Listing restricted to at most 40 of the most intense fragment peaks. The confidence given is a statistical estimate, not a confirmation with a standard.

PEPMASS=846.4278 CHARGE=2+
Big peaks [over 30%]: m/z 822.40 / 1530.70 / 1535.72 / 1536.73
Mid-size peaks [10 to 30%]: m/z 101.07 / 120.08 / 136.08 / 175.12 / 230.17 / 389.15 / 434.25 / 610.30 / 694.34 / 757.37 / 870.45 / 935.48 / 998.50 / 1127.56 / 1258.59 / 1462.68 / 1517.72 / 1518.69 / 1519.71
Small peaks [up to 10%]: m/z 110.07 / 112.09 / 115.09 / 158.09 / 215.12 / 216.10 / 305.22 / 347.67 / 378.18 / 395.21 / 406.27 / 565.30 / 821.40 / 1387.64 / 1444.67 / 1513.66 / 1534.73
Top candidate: (tmtpro)-EMEQLFSQYGR
Certainty: very strong
Formula: C68[13C]7H115N17[15N]2O23S | Explained intensity: 51% | Cleavages seen: 8 of 10 | Species: Mus musculus
Ions assigned: 101.07: imm. Q, 112.09: imm. R-NH3, 120.08: imm. F, 136.08: imm. Y, 158.09: y1-NH3, 175.12: y1, 215.12: y2-NH3, 216.10: int. SQ, 305.22: cleaved tag, 378.18: y3-NH3, 389.15: int. MEQ, 395.21: y3, 406.27: a1, 434.25: b1, 565.30: b2, 610.30: y5, 694.34: b3, 757.37: y6, 822.40: b4, 870.45: y7, 935.48: b5, 998.50: y8, 1127.56: y9, 1258.59: y10, 1517.72: b10

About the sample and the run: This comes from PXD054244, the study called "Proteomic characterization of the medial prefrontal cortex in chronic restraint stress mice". The origin of the sample is Mus musculus. Sample details: material: medial prefrontal cortex. For digestion, trypsin was used. Which instrument? Orbitrap Fusion Lumos.